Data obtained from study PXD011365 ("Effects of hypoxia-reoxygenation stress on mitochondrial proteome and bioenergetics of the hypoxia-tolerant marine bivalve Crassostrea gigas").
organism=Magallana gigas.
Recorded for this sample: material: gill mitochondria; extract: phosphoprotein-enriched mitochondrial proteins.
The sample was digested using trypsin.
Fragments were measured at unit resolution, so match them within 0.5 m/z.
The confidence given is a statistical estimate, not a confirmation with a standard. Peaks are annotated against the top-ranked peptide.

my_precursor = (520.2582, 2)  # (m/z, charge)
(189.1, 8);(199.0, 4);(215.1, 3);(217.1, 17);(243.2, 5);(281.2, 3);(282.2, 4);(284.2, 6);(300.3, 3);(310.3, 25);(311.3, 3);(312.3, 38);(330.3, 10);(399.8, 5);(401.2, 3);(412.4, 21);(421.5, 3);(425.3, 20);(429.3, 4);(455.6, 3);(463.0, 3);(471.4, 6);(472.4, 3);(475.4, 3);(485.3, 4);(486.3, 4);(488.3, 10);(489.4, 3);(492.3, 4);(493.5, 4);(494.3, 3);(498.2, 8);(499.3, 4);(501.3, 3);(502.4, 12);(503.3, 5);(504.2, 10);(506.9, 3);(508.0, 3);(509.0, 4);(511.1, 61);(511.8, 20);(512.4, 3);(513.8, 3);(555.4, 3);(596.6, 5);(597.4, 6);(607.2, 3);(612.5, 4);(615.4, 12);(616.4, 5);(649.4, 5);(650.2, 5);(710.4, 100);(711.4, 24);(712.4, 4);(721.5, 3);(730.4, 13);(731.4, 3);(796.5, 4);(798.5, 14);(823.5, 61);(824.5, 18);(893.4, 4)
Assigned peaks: 189.1: a2; 199.0: b2-H2O; 217.1: b2; 310.3: y2; 312.3: b3-H2O; 330.3: b3; 412.4: y6^2+; 425.3: y3; 488.3: a4; 498.2: b4-H2O; 511.1: precursor-H2O^2+; 597.4: b5-H2O; 615.4: b5; 616.4: b5 M+1; 710.4: y5; 711.4: y5 M+1; 730.4: b6; 731.4: b6 M+1; 823.5: y6; 824.5: y6 M+1; 893.4: b7
Match: DTLWVDYK 99%
Share of listed intensity explained: 70%
Cleavages seen: 5 of 7
Measured neutral mass: 1038.502 Da